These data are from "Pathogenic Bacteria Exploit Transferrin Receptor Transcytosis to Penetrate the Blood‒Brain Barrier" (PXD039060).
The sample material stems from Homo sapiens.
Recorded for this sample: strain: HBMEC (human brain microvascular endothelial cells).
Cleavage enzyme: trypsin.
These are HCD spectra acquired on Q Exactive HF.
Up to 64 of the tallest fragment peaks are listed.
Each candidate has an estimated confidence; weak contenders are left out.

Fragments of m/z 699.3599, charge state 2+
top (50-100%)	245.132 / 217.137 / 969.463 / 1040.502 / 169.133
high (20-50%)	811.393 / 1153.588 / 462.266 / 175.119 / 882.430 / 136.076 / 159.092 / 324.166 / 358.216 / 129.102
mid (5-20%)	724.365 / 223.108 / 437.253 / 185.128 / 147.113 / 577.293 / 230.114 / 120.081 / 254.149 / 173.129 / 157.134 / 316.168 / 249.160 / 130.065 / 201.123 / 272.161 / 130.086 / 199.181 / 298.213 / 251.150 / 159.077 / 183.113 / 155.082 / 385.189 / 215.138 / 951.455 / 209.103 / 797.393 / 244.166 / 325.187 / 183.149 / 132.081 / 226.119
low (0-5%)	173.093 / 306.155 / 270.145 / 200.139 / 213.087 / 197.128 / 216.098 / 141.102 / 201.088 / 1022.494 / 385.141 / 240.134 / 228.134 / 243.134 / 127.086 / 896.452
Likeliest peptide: IMLASASFDSTVR
Estimated confidence: weak, 50%
Other possibilities: LMLASASFDSTVR - weak, 50%
The sequence fits with Ile and with Leu.
Assigned peaks for the leading candidate: y1 at 175.119, y4 at 462.266, y5 at 577.293, y6 at 724.365, y7 at 811.393, y8 at 882.430, y9 at 969.463, y10 at 1040.502, y11 at 1153.588, b2 at 245.132, b3 at 358.216, y9-H2O at 951.455, y10-H2O at 1022.494, a2 at 217.137, int. LA-CO at 157.134, int. AS at 159.077, int. TV-CO at 173.129, int. TV-H2O at 183.113, int. LA at 185.128, int. TV at 201.123, int. ASA at 230.114, int. LAS-H2O at 254.149, int. LAS at 272.161, int. MLA at 316.168, immonium F at 120.081